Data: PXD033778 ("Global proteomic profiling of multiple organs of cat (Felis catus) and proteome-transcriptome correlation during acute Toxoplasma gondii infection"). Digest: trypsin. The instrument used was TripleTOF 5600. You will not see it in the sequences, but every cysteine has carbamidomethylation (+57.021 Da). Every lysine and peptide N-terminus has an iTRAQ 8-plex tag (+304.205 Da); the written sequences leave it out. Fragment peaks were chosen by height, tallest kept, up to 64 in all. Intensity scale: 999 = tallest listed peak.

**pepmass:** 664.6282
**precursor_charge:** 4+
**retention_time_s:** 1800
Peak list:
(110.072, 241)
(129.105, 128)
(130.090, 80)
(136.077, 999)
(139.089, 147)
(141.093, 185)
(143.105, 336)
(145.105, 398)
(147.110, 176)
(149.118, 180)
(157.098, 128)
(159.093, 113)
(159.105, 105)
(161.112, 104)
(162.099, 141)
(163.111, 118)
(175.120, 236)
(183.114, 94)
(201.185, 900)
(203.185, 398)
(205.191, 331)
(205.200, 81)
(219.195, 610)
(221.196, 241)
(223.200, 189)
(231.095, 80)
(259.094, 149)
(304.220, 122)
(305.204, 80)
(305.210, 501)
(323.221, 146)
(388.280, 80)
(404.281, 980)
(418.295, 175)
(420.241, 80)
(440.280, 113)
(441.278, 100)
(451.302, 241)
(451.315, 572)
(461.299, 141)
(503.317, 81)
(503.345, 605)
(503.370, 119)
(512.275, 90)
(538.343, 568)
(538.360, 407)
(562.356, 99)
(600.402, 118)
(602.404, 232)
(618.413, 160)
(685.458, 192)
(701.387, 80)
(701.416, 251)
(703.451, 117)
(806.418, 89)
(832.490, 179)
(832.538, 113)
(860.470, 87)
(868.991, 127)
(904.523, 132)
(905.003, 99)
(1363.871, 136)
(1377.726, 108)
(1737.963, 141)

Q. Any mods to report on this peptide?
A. No modification to report.

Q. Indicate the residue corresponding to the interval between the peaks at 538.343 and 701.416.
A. Delta = 163.073; match: tyrosine (Y) (residue mass 163.063).

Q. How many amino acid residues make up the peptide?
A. The peptide is 15 residues long.

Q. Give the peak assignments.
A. 451.315 is y1 +K, 538.343 is y2 +S, 701.416 is y3 +Y, 404.281 is b1 +V, 503.345 is b2 +V, 602.404 is b3 +V, 703.451 is b4 +T, 832.490 is b5 +E, 1363.871 is b7 +VK, 868.991 is b10^2 +EED, 904.523 is b11^2 +A, 685.458 is b4-H2O, 860.470 is b10-NH3^2, 806.418 is KEED internal, 136.077 is imm. Y, 305.210 is tag ion

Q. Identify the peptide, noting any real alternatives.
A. VVVTEVKEEDAFYSK
Confidence in the match: secure, 99%
Could also be: none